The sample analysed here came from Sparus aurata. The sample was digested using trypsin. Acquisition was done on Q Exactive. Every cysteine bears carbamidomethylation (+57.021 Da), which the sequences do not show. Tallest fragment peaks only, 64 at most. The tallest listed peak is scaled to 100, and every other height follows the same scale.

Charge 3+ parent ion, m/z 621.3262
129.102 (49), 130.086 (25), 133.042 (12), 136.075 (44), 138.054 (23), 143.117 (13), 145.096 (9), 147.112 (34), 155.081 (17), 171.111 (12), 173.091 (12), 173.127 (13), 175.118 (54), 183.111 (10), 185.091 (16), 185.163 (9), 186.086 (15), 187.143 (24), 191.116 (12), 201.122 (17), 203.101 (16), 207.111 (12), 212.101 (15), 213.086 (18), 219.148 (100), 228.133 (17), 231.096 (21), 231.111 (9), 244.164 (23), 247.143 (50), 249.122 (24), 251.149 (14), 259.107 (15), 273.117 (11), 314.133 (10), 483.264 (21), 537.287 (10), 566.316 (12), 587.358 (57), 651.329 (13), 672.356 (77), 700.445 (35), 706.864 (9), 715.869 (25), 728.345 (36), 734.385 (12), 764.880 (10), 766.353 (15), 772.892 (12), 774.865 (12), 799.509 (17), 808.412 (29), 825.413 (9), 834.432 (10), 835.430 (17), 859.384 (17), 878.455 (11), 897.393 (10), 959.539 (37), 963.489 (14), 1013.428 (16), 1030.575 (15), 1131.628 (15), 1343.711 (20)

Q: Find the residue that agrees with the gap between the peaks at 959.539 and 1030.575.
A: A residue mass of 71.037, that of alanine (A), matches the observed gap of 71.036.

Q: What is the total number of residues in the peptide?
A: Residues: 17.

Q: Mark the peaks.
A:
219.15 → a2
672.36 → y12²⁺
587.36 → y5
247.14 → b2
129.10 → y1-H2O
959.54 → y8
700.45 → y6
147.11 → y1
808.41 → y15²⁺
130.09 → y1-NH3
715.87 → y13²⁺
1343.71 → y12
213.09 → internal-PD
799.51 → y7
155.08 → internal-TA-H2O
228.13 → internal-LN
185.09 → internal-SP
186.09 → internal-AN
1030.58 → y9
1131.63 → y10
143.12 → internal-IG-CO
566.32 → y10²⁺
133.04 → immonium C(cam)
173.09 → internal-TA
171.11 → internal-IG
772.89 → y14²⁺
273.12 → internal-ANS
314.13 → internal-PDT
706.86 → y13-H2O²⁺
145.10 → internal-TA-CO

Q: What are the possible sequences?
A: VFANSPDTACVIGLNRK
Probability correct: 99%

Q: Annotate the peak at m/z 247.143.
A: The peak at m/z 247.143 is b2: the first 2 residues (VF), charge 1+.

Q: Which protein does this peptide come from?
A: ATP-dependent 6-phosphofructokinase (PFKL, A0A671Z490), residues 701 to 717.

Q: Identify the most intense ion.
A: That peak, m/z 219.148, is a2: the first 2 residues (VF), charge 1+, minus CO.